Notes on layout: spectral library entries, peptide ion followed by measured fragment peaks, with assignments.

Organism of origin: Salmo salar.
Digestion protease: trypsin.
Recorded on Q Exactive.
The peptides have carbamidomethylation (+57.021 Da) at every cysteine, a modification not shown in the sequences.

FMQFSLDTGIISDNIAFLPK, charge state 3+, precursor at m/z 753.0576
159.09: 762, 184.07: 1940, 199.18: 1598, 203.12: 3752, 210.03: 1537, 226.15: 1935 y2-H2O
233.16: 1313, 244.16: 9999 y2, 251.12: 2734 a2, 260.11: 1765 internal MQ, 299.17: 731 internal NIA, 316.15: 464 internal SLD
317.11: 505 internal SDN, 330.18: 401, 356.22: 480, 357.25: 3191 y3, 384.19: 525, 387.18: 478 internal LDTG
407.18: 2512 b3, 414.20: 630 internal DNIA, 430.19: 1572 internal ISDN, 456.21: 691, 463.22: 684 internal FSLD, 475.23: 483
484.20: 511, 501.23: 485, 504.32: 2065 y4, 545.23: 440, 554.23: 520 b4, 575.35: 3017 y5
589.27: 550, 595.37: 670, 603.28: 737, 614.31: 513, 630.29: 674, 631.27: 1590
648.30: 1847, 688.43: 479 y6, 704.36: 481, 730.85: 464, 736.34: 669 b6-H2O, 744.35: 1618
761.38: 1588, 788.37: 434, 790.43: 474, 802.48: 611 y7, 857.45: 493, 869.39: 502 b7
875.45: 474, 917.50: 1658 y8, 942.47: 476, 977.50: 599, 1004.54: 6015 y9, 1009.45: 642 b9-H2O
1027.45: 1719 b9, 1117.61: 2224 y10, 1122.53: 719 b10-H2O, 1219.62: 440, 1378.66: 518, 1923.34: 494
Reliability: 0.99

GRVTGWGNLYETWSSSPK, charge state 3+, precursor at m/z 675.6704
159.09: 2934 immonium W, 175.12: 1543, 199.18: 4824, 210.02: 1793, 227.18: 5302, 235.12: 1623
237.12: 3672, 244.17: 4316 y2, 265.12: 2175, 274.19: 2353, 280.11: 3740, 315.18: 811
331.20: 2082 y3, 334.18: 892, 348.16: 296, 365.18: 527, 406.14: 1134, 414.71: 624 b8++
418.23: 1143 y4, 436.17: 961, 448.74: 864, 470.23: 2585, 471.25: 2844 b9++, 502.30: 1274
505.26: 3750 y5, 530.27: 565, 530.78: 608, 535.27: 290, 539.29: 618, 583.31: 1285
586.31: 256, 629.35: 1180 a6, 631.40: 1783, 657.35: 2091 b6, 691.34: 2898 y6, 696.40: 878
697.41: 1263, 714.37: 2846 b7, 767.38: 1451, 792.39: 4938 y7, 800.41: 2174 a8, 828.41: 9999 b8
833.47: 1660, 860.47: 2788, 868.43: 1654, 913.50: 5063 a9, 921.43: 5244 y8, 941.49: 3318 b9
1015.49: 1388, 1020.56: 1119, 1022.54: 1208, 1023.53: 3581, 1084.49: 4140 y9, 1087.54: 1918 b10-NH3
1122.60: 2082, 1123.60: 2106, 1205.59: 223, 1233.62: 535, 1249.67: 257, 1253.56: 213
1450.71: 201, 1580.78: 602, 1678.83: 258
Reliability: 0.90

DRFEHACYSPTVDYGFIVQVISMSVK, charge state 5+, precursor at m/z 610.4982
167.06: 251, 171.11: 347, 177.10: 270 internal GF-CO, 178.05: 640, 181.10: 357, 184.07: 2805
201.12: 315 internal TV, 205.10: 276 internal GF, 210.03: 1650, 219.08: 223 internal SM, 228.13: 1053 internal VQ, 233.17: 300
239.09: 1683, 246.18: 336 y2, 251.10: 942 internal YS, 268.13: 230, 279.10: 688 internal DY, 285.01: 1165
288.10: 265, 299.06: 1744, 314.28: 160, 318.18: 622 internal GFI, 333.21: 845 y3, 336.12: 1133 internal DYG
341.22: 231 internal IVQ, 343.16: 325 b5++, 355.07: 9999, 368.16: 253 internal YGF, 371.10: 198, 376.03: 200
378.68: 265 b6++, 387.17: 161, 401.18: 268, 413.20: 1219 internal PTVD, 418.99: 217, 434.19: 212
437.75: 207, 440.19: 668, 444.69: 720, 455.19: 338, 458.69: 1427 b7++, 464.25: 622 y4
483.18: 324, 494.72: 409, 521.23: 585, 526.22: 381, 540.22: 1391 b8++, 548.25: 756 b4
551.29: 3410 y5, 558.36: 638, 569.74: 324, 574.73: 2427 b9-H2O++, 583.74: 2593 b9++, 592.32: 1050
596.27: 313, 600.58: 260, 623.26: 323 b10-H2O++, 660.77: 365, 664.37: 3017 y6, 669.30: 245
673.78: 3210 b11-H2O++, 682.79: 1510 b11++, 685.31: 909 b5, 695.34: 241, 709.32: 253, 721.42: 1199
732.33: 291 b12++, 756.35: 1169 b6, 763.44: 2417 y7, 780.83: 816 b13-H2O++, 789.83: 2492 b13++, 857.86: 254
874.48: 782 y8-NH3, 891.51: 1246 y8, 900.38: 2062, 916.38: 341 b7, 959.40: 278, 964.41: 280 b16-H2O++
966.51: 1132, 973.41: 368 b16++, 990.56: 1659 y9, 1079.42: 642 b8, 1103.66: 690 y10, 1148.44: 1083 b9-H2O
1166.47: 1340 b9
Reliability: 0.99

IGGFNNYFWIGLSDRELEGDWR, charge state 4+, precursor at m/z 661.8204
159.09: 3669 immonium W, 170.06: 327, 175.12: 889 y1, 184.07: 287, 187.09: 564, 200.14: 267 a3
201.12: 611 internal LS, 212.09: 244, 223.11: 323, 228.13: 469 b3, 229.12: 779, 246.14: 509
262.12: 106 internal FN, 272.18: 396, 283.14: 196, 306.16: 198 internal FW-CO, 327.15: 268, 334.15: 236 internal FW
342.14: 187, 344.17: 630 y2-NH3, 347.21: 239, 361.20: 9999 y2, 371.24: 214, 376.16: 115 internal FNN
392.16: 201 internal NNY, 444.23: 180, 456.15: 108, 472.23: 218, 489.25: 105 b5, 494.20: 108
530.76: 450 y8++, 531.27: 514, 534.25: 104, 541.25: 106, 569.24: 415, 586.26: 640 b6-NH3
591.22: 158, 596.25: 194, 603.29: 496 b6, 619.31: 257, 631.79: 549 y10++, 636.24: 362
653.27: 229, 688.33: 689 y11++, 700.33: 526, 708.35: 311, 716.84: 4751 y12++, 721.33: 474
734.33: 698, 749.33: 566 b7-NH3, 766.35: 280 b7, 773.39: 1804 y13++, 847.41: 333, 866.42: 1297 y14++
879.38: 332, 896.39: 590 b8-NH3, 900.45: 363, 902.38: 617, 913.43: 319 b8, 940.46: 756
962.44: 1014, 1000.51: 265, 1015.47: 344, 1054.48: 238, 1072.49: 3205, 1082.48: 344 b9-NH3
1099.51: 274 b9, 1185.57: 1158, 1191.57: 177, 1371.65: 831, 1518.73: 273
Reliability: 0.99